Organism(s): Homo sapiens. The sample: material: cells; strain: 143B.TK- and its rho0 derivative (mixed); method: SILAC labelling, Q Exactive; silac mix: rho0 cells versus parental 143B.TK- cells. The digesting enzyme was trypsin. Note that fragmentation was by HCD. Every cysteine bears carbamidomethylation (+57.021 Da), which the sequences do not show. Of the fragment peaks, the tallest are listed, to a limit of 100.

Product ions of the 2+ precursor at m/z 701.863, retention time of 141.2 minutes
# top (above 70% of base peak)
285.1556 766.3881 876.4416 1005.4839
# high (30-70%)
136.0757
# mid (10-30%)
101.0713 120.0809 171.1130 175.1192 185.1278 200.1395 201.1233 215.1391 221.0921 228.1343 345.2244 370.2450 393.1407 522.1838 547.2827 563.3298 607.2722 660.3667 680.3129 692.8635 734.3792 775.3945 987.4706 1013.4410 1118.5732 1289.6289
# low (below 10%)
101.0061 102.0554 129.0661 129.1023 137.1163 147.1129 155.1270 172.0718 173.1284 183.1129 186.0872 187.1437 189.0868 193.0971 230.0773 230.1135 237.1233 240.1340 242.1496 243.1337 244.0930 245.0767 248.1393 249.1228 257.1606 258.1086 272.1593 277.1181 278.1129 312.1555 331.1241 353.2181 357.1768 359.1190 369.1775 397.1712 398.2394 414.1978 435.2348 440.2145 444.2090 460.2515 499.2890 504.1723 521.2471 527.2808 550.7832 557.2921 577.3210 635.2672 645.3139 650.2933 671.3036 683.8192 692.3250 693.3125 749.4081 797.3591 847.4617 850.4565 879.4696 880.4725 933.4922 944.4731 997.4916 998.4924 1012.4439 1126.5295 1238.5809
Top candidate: IGNLQ(+0.98)TDLSDGLR [99%]
PTMs: deamidation on Q5 | Molecular formula: C58H99N17O23 | Matched intensity: 42% | Backbone bonds with an ion: 11 of 12 | Source protein: Filamin-B (FLNB, O75369) | Residues: 37-49 | Species: Homo sapiens
Fragment ions: 175.1192 = y1, 345.2244 = y3, 460.2515 = y4, 547.2827 = y5, 660.3667 = y6, 775.3945 = y7, 876.4416 = y8, 1005.4839 = y9, 1118.5732 = y10, 1289.6289 = y12, 645.3139 = y12^2+, 171.1130 = b2, 285.1556 = b3, 398.2394 = b4, 527.2808 = b5, 987.4706 = y9-18, 550.7832 = y10-18^2+, 257.1606 = a3, 370.2450 = a4, 499.2890 = a5, 692.8635 = parent-18^2+, 357.1768 = int NLQ(+0.98), 414.1978 = int GNLQ(+0.98)